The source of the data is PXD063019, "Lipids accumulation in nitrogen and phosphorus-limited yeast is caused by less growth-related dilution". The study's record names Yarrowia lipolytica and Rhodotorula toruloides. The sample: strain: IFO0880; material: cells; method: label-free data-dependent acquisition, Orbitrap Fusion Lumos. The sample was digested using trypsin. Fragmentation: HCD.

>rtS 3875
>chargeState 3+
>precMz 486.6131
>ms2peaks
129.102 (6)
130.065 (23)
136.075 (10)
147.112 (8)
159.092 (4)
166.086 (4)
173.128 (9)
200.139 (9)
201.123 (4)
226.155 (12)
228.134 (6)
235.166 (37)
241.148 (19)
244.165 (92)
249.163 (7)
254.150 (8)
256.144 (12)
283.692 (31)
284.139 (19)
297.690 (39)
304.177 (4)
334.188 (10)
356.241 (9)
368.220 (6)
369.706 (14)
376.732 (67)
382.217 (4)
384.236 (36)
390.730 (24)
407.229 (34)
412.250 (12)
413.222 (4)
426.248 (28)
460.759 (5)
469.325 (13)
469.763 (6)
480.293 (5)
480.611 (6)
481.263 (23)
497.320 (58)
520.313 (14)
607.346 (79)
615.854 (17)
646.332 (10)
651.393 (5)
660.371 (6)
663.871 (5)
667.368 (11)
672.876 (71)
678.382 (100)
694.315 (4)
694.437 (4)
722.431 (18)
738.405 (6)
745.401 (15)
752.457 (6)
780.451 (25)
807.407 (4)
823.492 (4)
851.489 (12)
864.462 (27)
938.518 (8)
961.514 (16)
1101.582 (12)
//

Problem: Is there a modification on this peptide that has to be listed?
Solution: The answer is no.

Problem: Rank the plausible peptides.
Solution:
1) LNRIPWASLYPK | confident, 99%

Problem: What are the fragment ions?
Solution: y1-H2O 129.102, Y immonium 136.075, y1 147.112, W immonium 159.092, int. SL-CO 173.128, a2 200.139, int. SL 201.123, y2-H2O 226.155, b2 228.134, y2 244.165, b4 2+ 249.163, int. PW-CO 256.144, int. PW 284.139, b5 2+ 297.690, y5 2+ 304.177, a3 356.241, b6-NH3 2+ 382.217, b3 384.236, b6 2+ 390.730, y3 407.229, b7 2+ 426.248, b8-H2O 2+ 460.759, a4 469.325, b8 2+ 469.763, b4-NH3 480.293, p-H2O 3+ 480.611, y8 2+ 481.263, b4 497.320, y4 520.313, y5 607.346, y10 2+ 615.854, y6-H2O 660.371, y11-H2O 2+ 663.871, y11 2+ 672.876, y6 678.382, a6 752.457, b6 780.451, a7 823.492, b7 851.489, y7 864.462, b8 938.518, y8 961.514

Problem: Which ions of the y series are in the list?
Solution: y1, y2, y3, y4, y5, y6, y7, y8, y10 and y11.

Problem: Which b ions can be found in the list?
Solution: b2, b3, b4, b5, b6, b7 and b8.

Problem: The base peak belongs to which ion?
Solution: At m/z 678.382 the ion is y6, which denotes the last 6 residues (ASLYPK), charge 1+.